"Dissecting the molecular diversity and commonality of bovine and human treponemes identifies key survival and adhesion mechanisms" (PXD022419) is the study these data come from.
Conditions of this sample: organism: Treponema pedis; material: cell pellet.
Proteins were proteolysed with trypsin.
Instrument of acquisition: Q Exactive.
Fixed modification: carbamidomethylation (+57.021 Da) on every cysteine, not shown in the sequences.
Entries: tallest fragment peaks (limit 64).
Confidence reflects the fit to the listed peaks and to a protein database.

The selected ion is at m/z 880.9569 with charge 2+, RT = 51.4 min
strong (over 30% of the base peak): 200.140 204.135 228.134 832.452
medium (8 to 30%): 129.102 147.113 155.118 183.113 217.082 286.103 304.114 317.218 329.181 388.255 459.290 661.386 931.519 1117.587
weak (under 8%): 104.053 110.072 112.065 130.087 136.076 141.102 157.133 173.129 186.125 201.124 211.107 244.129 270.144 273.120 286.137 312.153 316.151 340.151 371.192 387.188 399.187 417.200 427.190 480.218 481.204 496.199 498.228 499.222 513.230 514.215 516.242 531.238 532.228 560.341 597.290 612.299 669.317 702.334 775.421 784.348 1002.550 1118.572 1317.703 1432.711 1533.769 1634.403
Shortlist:
1. NITDSLDAVGNTTAAIGK [99%]
Theoretical neutral mass: 1759.8952 Da
Precursor error: +2.3 ppm
Share of listed intensity explained: 82%
Cleavages seen: 16 of 17
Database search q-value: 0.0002
Observed mass: 1759.899 Da
Peak annotations: 129.102 y1-H2O, 130.087 y1-NH3, 147.113 y1, 173.129 internal SL-CO, 183.113 internal SL-H2O, 186.125 y2-H2O, 200.140 a2, 201.124 internal SL, 204.135 y2, 211.107 b2-NH3, 217.082 internal TD, 228.134 b2, 244.129 internal TAA, 273.120 internal GNT, 286.103 internal TDS-H2O, 286.137 internal DAV, 304.114 internal TDS, 312.153 b3-NH3, 316.151 internal DSL, 317.218 y3, 329.181 b3, 387.188 internal SLDA, 388.255 y4, 417.200 internal ITDS, 427.190 b4-NH3, 459.290 y5, 513.230 b5-H2O, 514.215 b5-NH3, 531.238 b5, 560.341 y6, 661.386 y7, 775.421 y8, 832.452 y9, 931.519 y10, 1002.550 y11, 1117.587 y12, 1317.703 y14, 1432.711 y15, 1533.769 y16